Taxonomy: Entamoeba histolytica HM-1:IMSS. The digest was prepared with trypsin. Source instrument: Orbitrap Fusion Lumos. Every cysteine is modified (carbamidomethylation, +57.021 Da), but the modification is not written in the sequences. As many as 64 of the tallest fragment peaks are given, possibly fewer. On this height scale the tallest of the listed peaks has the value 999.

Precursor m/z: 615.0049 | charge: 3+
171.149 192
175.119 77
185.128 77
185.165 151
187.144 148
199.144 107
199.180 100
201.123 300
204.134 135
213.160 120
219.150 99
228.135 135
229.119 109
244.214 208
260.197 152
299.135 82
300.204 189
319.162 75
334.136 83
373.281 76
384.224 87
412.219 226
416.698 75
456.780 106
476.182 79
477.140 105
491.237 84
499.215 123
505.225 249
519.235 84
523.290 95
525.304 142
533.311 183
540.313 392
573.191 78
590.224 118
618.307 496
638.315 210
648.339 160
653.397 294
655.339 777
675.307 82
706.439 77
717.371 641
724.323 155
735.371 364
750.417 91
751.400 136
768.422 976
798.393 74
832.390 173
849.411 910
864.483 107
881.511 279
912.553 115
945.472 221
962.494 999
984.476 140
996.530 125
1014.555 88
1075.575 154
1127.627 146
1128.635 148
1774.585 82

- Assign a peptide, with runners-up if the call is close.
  {"DIKPSNLLLNSDCLLK": "99%"}

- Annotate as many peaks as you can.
  962.494 y8
768.422 b7
849.411 y7
655.339 b6
735.371 y6
201.123 a2
881.511 b8
412.219 int. PSNL
945.472 y8-17
638.315 b6-17
533.311 y4
832.390 y7-17
648.339 y5
1075.575 y9
260.197 y2
187.144 y3^2
525.304 int. PSNLL
751.400 b7-17
228.135 int. NL
229.119 b2
864.483 y15^2
477.140 int. NSDC
523.290 b5-18
750.417 b7-18
299.135 int. PSN
476.182 int. SDCL
373.281 y3
416.698 y7-17^2